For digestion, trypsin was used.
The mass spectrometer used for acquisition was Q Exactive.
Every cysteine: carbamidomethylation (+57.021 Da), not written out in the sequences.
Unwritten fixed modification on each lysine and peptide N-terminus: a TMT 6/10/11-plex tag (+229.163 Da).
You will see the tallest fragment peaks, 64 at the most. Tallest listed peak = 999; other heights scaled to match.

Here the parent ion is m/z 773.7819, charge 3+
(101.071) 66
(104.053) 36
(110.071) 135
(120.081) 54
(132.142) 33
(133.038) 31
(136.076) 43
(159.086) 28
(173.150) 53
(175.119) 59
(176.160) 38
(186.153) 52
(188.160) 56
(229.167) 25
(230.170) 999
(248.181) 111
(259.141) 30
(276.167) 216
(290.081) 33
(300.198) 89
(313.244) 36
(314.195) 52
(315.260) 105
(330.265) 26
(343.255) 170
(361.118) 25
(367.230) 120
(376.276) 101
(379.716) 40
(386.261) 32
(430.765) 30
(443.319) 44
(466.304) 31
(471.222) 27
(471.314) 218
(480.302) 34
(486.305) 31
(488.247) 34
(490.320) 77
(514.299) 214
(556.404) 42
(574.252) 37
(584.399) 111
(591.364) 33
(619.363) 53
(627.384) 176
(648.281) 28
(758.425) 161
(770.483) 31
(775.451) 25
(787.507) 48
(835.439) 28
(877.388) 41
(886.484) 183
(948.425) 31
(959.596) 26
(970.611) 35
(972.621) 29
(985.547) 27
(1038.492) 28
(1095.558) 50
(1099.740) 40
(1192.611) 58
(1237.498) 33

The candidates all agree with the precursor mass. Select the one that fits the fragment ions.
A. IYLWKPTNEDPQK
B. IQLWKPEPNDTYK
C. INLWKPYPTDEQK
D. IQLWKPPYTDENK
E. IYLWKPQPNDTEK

The peptide is IQLWKPPYTDENK (D). Matched fragment ions of the b and y series: 2 for A, 7 for B, 2 for C, 10 for D and 3 for E.

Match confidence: high, 99%
Peak labels:
mz,ion
101.071,imm. Q
136.076,imm. Y
230.170,cleaved tag
315.260,a1
343.255,b1
376.276,y1
443.319,a2
471.314,b2
490.320,y2
556.404,a3
574.252,int. PPYTD
584.399,b3
619.363,y3
770.483,b4
835.439,y5
1095.558,y7
1192.611,y8